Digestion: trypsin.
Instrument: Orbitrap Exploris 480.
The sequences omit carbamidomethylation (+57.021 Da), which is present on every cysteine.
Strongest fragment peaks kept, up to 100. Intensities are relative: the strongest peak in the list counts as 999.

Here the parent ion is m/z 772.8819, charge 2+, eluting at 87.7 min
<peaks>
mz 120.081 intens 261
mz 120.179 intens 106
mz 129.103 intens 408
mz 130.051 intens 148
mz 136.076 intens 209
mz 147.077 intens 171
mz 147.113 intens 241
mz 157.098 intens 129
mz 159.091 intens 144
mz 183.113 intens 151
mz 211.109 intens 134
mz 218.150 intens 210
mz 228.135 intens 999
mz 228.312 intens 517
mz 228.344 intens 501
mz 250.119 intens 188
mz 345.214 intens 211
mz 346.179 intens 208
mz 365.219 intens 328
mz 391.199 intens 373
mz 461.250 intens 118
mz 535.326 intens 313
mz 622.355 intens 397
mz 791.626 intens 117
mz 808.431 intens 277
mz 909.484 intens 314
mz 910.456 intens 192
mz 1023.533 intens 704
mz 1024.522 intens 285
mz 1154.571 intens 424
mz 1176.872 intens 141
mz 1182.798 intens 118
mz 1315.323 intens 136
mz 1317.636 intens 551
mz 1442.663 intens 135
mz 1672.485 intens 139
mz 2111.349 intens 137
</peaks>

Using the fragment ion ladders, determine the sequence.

The precursor at m/z 772.8819, charge 2+, has a neutral mass of 1543.749 Da.

Reading the y ions from the C-terminus, with water plus a proton (19.018) as the start:
y1 147.113: +128.095 = K
y2 218.150: +71.037 = A
y3 365.219: +147.069 = F
y5 535.326: +170.107 = possibly A + V, or G + L/I
y6 622.355: +87.029 = S
y7 808.431: +186.076 = W
y8 909.484: +101.053 = T
y9 1023.533: +114.049 = N
y10 1154.571: +131.038 = M
y11 1317.636: +163.065 = Y
Gap between the last y ion and the whole peptide (MH+): 227.12 = possibly A + R, or L/I + N, or Q + V

The b series goes from the N-terminus, and its starting value is a proton (1.007):
b2 228.135: +227.128 = possibly A + R, or L/I + N, or Q + V
b3 391.199: +163.064 = Y

Reading, N- to C-terminus: [gap 227.128]YMNTWS[gap 170.107]FAK (unresolved stretches are given as masses).

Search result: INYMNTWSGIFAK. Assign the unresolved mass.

227.128: IN, 227.127 by calculation
170.107: GI, 170.106 by calculation
The peptide's calculated mass is 1543.749 Da.

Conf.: 0.99
Ion assignments: 147.11 is y1, 218.15 is y2, 365.22 is y3, 535.33 is y5, 622.36 is y6, 808.43 is y7, 909.48 is y8, 1023.53 is y9, 1154.57 is y10, 1317.64 is y11, 228.14 is b2, 391.20 is b3, 129.10 is y1-H2O, 211.11 is b2-NH3, 120.08 is imm F, 136.08 is imm Y, 159.09 is imm W